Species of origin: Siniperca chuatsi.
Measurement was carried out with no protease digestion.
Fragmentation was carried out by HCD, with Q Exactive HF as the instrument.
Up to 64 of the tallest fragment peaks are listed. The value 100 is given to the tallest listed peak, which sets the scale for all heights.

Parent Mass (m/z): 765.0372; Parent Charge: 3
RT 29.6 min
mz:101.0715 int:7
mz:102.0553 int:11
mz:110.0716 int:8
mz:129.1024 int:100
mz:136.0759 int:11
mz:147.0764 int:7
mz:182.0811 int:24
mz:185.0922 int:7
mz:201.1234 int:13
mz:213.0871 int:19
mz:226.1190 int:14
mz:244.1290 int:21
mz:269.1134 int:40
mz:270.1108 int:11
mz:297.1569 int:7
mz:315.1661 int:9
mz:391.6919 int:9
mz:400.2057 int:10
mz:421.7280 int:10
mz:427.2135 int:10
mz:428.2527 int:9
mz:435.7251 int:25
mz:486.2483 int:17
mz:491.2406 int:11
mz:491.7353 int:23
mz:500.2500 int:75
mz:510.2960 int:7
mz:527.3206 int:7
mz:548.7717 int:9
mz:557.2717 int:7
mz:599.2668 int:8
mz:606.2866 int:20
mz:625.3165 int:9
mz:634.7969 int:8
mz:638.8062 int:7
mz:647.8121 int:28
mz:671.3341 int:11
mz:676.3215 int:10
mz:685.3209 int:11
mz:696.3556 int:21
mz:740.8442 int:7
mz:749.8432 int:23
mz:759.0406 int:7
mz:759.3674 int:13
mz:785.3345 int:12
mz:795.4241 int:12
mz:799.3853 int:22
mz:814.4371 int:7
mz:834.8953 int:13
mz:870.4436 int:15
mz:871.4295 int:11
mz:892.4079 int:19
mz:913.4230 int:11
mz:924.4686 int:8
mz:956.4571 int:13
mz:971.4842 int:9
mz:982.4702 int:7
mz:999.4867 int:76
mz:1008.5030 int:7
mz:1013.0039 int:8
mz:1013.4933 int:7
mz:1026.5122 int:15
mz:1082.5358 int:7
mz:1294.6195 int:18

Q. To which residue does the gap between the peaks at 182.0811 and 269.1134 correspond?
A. With a residue mass of 87.0320, serine (S) matches the gap of 87.0323.

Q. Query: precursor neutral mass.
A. 2292.090 Da = 3 × (m/z − 1.00728).

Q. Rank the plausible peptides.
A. KQREEQAEPDGTEVADKISY
Conf.: almost certain, 99%

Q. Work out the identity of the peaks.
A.
101.0715: immonium Q
102.0553: immonium E
136.0759: immonium Y
182.0811: y1
185.0922: internal PD-CO
201.1234: internal IS
213.0871: internal PD
244.1290: internal DK
269.1134: y2
270.1108: internal PDG
315.1661: internal ADK
391.6919: b6-NH3²⁺
400.2057: b6²⁺
427.2135: b7-NH3²⁺
428.2527: internal ADKI
435.7251: b7²⁺
491.2406: b8-H2O²⁺
491.7353: b8-NH3²⁺
500.2500: b8²⁺
510.2960: y4
548.7717: b9²⁺
599.2668: internal PDGTEV
606.2866: b10²⁺
625.3165: y5
634.7969: b11²⁺
638.8062: y12-H2O²⁺
647.8121: y12²⁺
676.3215: b12-H2O²⁺
685.3209: b12²⁺
696.3556: y6
740.8442: b13-H2O²⁺
749.8432: b13²⁺
759.0406: prec-H2O³⁺
759.3674: prec-NH3³⁺
795.4241: y7
834.8953: b15²⁺
870.4436: b7
892.4079: b16²⁺
924.4686: y8
956.4571: b17²⁺
999.4867: b8
1013.0039: b18²⁺
1082.5358: y10
1294.6195: y12